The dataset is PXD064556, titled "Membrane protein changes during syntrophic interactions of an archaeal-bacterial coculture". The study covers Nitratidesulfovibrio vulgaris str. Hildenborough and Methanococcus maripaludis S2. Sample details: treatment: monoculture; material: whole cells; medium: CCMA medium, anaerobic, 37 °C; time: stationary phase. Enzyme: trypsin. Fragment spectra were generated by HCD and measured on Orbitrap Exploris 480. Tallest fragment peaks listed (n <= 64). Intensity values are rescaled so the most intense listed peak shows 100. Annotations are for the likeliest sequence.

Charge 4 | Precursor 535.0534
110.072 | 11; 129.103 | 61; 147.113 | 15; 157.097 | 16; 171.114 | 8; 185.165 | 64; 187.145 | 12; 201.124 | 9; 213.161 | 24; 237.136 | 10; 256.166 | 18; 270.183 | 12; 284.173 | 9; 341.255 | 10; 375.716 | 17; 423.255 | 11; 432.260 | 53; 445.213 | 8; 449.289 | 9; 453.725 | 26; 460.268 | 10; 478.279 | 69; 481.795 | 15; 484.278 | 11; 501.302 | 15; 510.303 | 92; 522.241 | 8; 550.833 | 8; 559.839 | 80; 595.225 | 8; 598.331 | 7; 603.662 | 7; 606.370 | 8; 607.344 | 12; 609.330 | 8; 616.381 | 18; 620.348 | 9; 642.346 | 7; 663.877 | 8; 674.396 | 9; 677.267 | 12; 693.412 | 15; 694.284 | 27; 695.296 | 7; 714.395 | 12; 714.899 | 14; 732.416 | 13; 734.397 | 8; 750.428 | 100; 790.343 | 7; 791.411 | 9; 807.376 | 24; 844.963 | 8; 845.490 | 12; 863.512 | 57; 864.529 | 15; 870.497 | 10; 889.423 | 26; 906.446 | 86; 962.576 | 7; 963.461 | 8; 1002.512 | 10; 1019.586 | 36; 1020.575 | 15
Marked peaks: 110.072: immonium H, 129.103: y_1-H2O, 147.113: y_1, 157.097: internal VG, 171.114: internal LG, 185.165: a_2, 213.161: b_2, 237.136: internal VH, 256.166: internal VGV, 270.183: internal IVG, 284.173: y_2, 375.716: y_7^2+, 423.255: y_8-H2O^2+, 432.260: y_8^2+, 445.213: b_9-NH3^2+, 449.289: b_4, 453.725: b_9^2+, 460.268: y_4-H2O, 478.279: y_4, 481.795: y_9^2+, 501.302: y_10-H2O^2+, 510.303: y_10^2+, 550.833: y_11-H2O^2+, 559.839: y_11^2+, 606.370: y_5, 609.330: y_18^3+, 616.381: y_12^2+, 620.348: b_6, 642.346: y_19^3+, 693.412: y_6, 714.395: b_15-NH3^2+, 714.899: b_15-NH3^2+ iso1, 732.416: y_7-H2O, 734.397: b_7, 750.428: y_7, 791.411: b_8, 844.963: y_17^2+, 845.490: y_8-H2O, 863.512: y_8, 889.423: b_9-NH3, 906.446: b_9, 962.576: y_9, 1002.512: b_10-NH3
Sequence: VIVHGNNGDIVGVLGSKPPHK (prob. 99%)
Chemical formula: C95H157N29O27
Theoretical neutral mass: 2136.1804 Da
Bonds covered: 17 of 20
Protein: Endoglucanase (MMP1116, Q6LY75)
Protein positions: 97-117
Order not fixed by the main ion series: V1-I2, G5-N6